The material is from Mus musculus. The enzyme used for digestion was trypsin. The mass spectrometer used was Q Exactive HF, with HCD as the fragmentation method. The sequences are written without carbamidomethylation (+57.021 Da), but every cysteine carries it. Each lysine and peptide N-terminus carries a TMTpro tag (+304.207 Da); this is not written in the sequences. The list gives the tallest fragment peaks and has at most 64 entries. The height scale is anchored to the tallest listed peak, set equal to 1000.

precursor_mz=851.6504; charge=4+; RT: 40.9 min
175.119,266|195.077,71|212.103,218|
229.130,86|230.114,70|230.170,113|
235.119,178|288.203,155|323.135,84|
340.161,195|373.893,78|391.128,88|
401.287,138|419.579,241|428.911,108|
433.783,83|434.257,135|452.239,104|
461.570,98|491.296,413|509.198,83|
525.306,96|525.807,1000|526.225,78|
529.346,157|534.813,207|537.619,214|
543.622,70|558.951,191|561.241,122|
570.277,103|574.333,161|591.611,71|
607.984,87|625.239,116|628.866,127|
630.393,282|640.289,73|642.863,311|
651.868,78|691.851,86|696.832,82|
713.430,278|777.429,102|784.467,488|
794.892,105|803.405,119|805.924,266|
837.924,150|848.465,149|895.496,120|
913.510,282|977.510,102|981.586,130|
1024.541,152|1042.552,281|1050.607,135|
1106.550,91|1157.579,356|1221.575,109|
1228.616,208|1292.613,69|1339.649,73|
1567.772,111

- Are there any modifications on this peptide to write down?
  Yes (phosphorylation on S4, oxidation on M7 and oxidation on M18).

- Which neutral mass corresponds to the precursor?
  Neutral mass: 3402.572 Da; formula: (m/z − 1.00728) × 4.

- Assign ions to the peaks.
  y1 +R	175.119
y2 +I	288.203
y3 +I	401.287
y4 +Q	529.346
y5 +T	630.393
y6 +M[+15.9949]	777.429
y7 +A	848.465
y8 +E	977.510
y9 +E	1106.550
y10 +D	1221.575
y11 +A	1292.613
b1 +E	434.257
b2 2+ +K	433.783
b3 +D	981.586
b3 2+	491.296
b6 2+ +S[+79.9663]PH	691.851
b6 3+	461.570
b9 3+ +M[+15.9949]QD	591.611
y6-CH4SO	713.430
y7-CH4SO	784.467
y8-CH4SO	913.510
y9-CH4SO	1042.552
y10-CH4SO	1157.579
y14-CH4SO	1567.772
b4-H3PO4	1050.607
b4-H3PO4 2+	525.807
b5-NH3	1228.616
b5-H3PO4 2+	574.333
b6-H3PO4 2+	642.863
b9-H3PO4 2+	837.924
PN internal	212.103
TQ internal	230.114
PH internal	235.119
PNQ internal	340.161
M[+15.9949]QD internal	391.128
PNQAD internal	526.225
PHM[+15.9949]QD internal	625.239

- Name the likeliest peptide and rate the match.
  EKDS[+79.9663]PHM[+15.9949]QDPNQADEEAM[+15.9949]TQIIR 99%

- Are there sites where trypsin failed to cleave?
  1 left uncut: after K2.